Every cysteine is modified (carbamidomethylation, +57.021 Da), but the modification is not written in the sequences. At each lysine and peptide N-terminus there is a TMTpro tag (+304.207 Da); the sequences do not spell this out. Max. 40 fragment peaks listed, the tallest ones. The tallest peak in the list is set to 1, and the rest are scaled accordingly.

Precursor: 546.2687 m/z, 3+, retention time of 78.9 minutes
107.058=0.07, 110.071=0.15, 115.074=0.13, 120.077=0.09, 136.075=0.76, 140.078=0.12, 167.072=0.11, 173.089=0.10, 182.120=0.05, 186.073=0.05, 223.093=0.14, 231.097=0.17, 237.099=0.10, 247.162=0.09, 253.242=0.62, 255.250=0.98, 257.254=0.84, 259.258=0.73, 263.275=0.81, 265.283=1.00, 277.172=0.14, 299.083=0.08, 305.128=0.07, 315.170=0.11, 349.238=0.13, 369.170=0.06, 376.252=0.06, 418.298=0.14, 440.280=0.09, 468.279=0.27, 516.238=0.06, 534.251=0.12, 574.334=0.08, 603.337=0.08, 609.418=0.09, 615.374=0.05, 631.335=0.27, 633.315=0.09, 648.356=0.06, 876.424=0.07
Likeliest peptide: YYMNQVEETR (0.99)
PTMs: only the fixed ones; Elemental formula: C65[13C]7H110N16[15N]2O23S; Monoisotopic mass: 1635.7887 Da; Bonds covered: 5 of 9; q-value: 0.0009; Precursor neutral mass: 1635.784 Da; Residues the ladder does not order: M3-N4, E7-R10
Assigned peaks: 534.251 [y4] | 633.315 [y5] | 468.279 [b1] | 631.335 [b2] | 876.424 [b4] | 516.238 [y4-18] | 440.280 [a1] | 603.337 [a2] | 136.075 [Y immonium]

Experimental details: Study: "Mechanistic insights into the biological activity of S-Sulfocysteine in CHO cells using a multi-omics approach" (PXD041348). The sample was sourced from Cricetulus griseus. Recorded for this sample: run type: fraction series; strain: CHO-K1 GS; material: cells; extract: tryptic peptides, high pH reversed-phase fraction; fraction: fraction 2. Digestion was done with trypsin. Acquired on timsTOF Pro.